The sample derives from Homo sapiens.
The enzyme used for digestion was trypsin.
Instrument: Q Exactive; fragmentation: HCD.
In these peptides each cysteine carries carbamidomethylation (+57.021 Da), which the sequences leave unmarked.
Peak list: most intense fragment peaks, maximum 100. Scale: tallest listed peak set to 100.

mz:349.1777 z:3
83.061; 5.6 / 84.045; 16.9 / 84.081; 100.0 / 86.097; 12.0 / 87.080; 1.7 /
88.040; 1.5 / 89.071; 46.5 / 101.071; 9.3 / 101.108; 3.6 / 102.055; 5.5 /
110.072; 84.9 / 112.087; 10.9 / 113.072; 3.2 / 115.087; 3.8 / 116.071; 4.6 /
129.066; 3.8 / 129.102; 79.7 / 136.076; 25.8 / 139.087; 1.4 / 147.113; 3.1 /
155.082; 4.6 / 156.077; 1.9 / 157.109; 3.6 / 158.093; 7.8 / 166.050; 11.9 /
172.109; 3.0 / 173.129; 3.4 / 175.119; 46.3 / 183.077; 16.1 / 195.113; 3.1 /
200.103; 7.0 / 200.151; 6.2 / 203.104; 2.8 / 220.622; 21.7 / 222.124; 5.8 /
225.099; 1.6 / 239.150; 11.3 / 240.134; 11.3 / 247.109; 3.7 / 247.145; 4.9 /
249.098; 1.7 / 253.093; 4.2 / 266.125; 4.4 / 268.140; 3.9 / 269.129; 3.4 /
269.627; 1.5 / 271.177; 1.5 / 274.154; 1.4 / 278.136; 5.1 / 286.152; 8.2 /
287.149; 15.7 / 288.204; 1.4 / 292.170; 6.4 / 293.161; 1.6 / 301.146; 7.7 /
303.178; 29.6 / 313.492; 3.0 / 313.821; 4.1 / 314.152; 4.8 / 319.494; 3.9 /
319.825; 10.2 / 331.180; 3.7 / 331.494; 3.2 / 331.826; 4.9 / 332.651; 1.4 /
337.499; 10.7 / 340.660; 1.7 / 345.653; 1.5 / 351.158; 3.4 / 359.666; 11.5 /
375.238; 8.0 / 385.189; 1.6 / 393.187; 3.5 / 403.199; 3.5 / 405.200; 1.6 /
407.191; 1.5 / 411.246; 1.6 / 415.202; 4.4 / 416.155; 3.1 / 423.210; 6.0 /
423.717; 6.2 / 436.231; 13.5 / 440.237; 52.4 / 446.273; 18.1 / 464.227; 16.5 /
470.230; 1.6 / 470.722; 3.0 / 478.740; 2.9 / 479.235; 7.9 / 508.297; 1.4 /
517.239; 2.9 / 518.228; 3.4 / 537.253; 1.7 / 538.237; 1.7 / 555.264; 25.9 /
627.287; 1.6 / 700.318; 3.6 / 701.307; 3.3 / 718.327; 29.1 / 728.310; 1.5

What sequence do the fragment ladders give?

Neutral mass 1044.511 Da (precursor m/z 349.1777, 3+).

y series, reading in from the C-terminus, initial value water plus a proton (19.018):
y1 175.119: +156.101 = R
y2 303.178: +128.059 = Q
y3 440.237: +137.059 = H
y4 555.264: +115.027 = D
y5 718.327: +163.063 = Y
Taking the last y ion from MH+ leaves 327.19 = a stretch that the mass alone does not identify

So far the sequence reads (327.19 Da)YDHQR, with masses in place of the unread parts.

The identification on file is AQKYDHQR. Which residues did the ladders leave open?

327.19 = AQK (calculated 327.191)
Whole peptide: calculated 1044.510 Da, measured 1044.511.

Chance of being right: 0.99
Labelled peaks:
84.045 imm. Q-NH3
84.081 imm. K-NH3
88.040 imm. D
101.071 imm. Q
101.108 imm. K
110.072 imm. H
112.087 imm. R-NH3
136.076 imm. Y
157.109 y1-H2O
158.093 y1-NH3
172.109 a2
175.119 y1
183.077 b2-NH3
200.103 b2
220.622 y3++
225.099 int DH-CO
253.093 int DH
266.125 int HQ
269.129 y4-H2O++
278.136 y4++
286.152 y2-NH3
303.178 y2
359.666 y5++
407.191 int KYD
415.202 y6-NH3++
416.155 int YDH
423.210 y3-NH3
423.717 y6++
440.237 y3
478.740 y7-H2O++
479.235 y7-NH3++
537.253 y4-H2O
538.237 y4-NH3
555.264 y4
700.318 y5-H2O
701.307 y5-NH3
718.327 y5